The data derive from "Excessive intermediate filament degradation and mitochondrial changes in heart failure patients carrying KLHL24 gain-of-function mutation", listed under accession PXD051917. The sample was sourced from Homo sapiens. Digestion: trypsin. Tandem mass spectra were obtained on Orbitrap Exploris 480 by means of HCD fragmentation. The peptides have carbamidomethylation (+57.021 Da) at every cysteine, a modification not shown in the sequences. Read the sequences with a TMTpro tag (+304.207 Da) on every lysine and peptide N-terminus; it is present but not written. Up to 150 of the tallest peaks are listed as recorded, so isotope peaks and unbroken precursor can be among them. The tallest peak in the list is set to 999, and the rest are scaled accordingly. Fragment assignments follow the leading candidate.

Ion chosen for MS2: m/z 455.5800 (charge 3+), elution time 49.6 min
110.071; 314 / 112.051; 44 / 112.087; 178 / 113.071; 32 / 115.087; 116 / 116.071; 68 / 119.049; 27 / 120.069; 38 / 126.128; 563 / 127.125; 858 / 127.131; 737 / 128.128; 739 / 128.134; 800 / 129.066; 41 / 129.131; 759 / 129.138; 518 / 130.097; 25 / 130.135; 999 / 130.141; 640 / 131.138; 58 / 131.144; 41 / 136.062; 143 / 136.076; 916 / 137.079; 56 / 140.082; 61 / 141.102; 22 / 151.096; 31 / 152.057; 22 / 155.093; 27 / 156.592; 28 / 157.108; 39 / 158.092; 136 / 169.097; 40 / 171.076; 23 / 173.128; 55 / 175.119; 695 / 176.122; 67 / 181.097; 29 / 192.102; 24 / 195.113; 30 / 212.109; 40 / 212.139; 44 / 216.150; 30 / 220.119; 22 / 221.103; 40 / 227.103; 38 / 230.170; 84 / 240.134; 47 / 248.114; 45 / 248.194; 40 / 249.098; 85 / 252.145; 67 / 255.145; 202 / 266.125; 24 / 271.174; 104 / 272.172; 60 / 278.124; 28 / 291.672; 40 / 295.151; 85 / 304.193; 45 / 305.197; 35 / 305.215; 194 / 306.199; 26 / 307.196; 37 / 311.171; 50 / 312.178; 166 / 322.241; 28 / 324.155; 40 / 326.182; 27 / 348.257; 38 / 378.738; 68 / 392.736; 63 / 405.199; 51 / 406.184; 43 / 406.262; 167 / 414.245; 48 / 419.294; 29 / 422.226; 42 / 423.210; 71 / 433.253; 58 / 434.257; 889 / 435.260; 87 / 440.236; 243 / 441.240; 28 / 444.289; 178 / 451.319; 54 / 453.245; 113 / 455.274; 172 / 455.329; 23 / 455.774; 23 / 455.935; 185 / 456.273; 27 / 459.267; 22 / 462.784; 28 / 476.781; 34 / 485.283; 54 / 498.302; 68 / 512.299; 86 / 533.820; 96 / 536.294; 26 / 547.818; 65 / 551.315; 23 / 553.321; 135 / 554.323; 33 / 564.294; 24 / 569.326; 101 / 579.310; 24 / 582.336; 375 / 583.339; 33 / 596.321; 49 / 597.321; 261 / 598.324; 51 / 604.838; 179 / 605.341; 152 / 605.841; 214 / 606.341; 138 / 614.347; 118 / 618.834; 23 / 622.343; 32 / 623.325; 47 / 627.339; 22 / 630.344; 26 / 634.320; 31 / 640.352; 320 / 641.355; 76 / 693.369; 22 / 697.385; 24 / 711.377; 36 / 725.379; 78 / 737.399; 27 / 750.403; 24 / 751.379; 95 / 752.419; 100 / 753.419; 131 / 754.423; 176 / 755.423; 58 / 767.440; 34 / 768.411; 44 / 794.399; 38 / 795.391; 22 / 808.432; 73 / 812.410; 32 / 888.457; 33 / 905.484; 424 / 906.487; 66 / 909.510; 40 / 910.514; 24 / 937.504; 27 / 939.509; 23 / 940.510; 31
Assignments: imm H at 110.071; imm R-NH3 at 112.087; reporter at 126.128; reporter at 127.125; reporter at 127.131; reporter at 128.128; reporter at 128.134; reporter at 129.131; reporter at 129.138; reporter at 130.135; reporter at 130.141; reporter at 131.138; reporter at 131.144; imm Y at 136.076; imm Y 13C at 137.079; y2++ at 156.592; y1-H2O+ at 157.108; y1-NH3+ at 158.092; y1+ at 175.119; y1+ 13C at 176.122; y3-NH3++ at 212.109; internal-QH at 266.125; y2-NH3+ at 295.151; tag ion at 305.215; y2+ at 312.178; a1+ at 406.262; y3-H2O+ at 422.226; y3-NH3+ at 423.210; b1+ at 434.257; b1+ 13C at 435.260; y3+ at 440.236; y3+ 13C at 441.240; y4-NH3+ at 536.294; y4+ at 553.321; y4+ 13C at 554.323; a2+ at 569.326; b2-H2O+ at 579.310; b2+ at 597.321; b2+ 13C at 598.324; y5-H2O+ at 622.343; y5-NH3+ at 623.325; y5+ at 640.352; y5+ 13C at 641.355; a3+ at 697.385; b3+ at 725.379; y6-H2O+ at 750.403; y6-NH3+ at 751.379; y6+ at 768.411; b4-H2O+ at 794.399; b4-NH3+ at 795.391; b4+ at 812.410
Best candidate: EYQSLQHR
Estimated probability: 0.99
Mods: only the fixed ones | Formula: C53[13C]7H94N16[15N]2O18 | Error: +0.9 ppm | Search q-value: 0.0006
Likely also present: RPPEPAAAPR/3 at m/z 455.94, with y2+ at 272.172; y4+ at 414.245; y5+ at 485.283; y6+ at 582.336; y7+ at 711.377; y8+ at 808.432; y9+ at 905.484